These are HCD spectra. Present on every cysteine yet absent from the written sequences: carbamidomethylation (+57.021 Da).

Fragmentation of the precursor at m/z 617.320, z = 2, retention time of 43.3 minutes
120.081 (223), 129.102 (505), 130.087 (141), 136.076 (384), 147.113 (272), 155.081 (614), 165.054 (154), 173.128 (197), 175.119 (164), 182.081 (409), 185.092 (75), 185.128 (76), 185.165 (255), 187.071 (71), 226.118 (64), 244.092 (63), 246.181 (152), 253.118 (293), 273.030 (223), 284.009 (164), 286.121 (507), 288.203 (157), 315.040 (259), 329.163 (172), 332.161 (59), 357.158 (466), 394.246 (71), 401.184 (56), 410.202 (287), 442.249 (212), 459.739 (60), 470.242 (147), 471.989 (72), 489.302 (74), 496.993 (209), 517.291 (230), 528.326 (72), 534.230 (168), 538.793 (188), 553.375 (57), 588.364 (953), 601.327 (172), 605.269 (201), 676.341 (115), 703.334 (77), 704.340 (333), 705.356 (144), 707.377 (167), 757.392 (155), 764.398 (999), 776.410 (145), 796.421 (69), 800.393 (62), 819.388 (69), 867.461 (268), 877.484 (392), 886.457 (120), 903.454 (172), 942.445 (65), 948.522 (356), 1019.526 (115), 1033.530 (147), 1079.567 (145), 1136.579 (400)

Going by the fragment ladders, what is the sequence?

A precursor at m/z 617.320 with charge 2+ means a neutral mass of 1232.625 Da.

Here is the y series, read from the C-terminus and starting from water plus a proton (19.018):
y1 147.113: +128.095 = K
y2 246.181: +99.068 = V
y ion 489.302: +243.121 = a gap consistent with D + K, or R + S
y ion 707.377: +218.075 = a gap consistent with A + M(+15.99), or M + S
y ion 764.398: +57.021 = G
y ion 877.484: +113.086 = L/I
y ion 948.522: +71.038 = A
y ion 1079.567: +131.045 = M
y ion 1136.579: +57.012 = G
Step from the last y ion to MH+: 97.05 = P

With a proton (1.007) as the starting point, the b ladder from the N-terminus reads:
b2 155.081: +154.074 = a gap consistent with G + P
b3 286.121: +131.040 = M
b4 357.158: +71.037 = A
b5 470.242: +113.084 = L/I

Partial sequence: PGMALG(218.075 Da)(243.121 Da)VK. I and L are not distinguished.

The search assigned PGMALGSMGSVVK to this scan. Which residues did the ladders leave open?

SM weighs 218.073, for the gap of 218.075.
GSV weighs 243.122, for the gap of 243.121.
Whole peptide: calculated 1232.626 Da, measured 1232.625.

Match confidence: 0.99
Explained peaks: y1 (147.113), y2 (246.181), y5 (489.302), y7 (707.377), y8 (764.398), y9 (877.484), y10 (948.522), y11 (1079.567), y12 (1136.579), b2 (155.081), b3 (286.121), b4 (357.158), b5 (470.242), y1-H2O (129.102), y1-NH3 (130.087), a4 (329.163), a5 (442.249)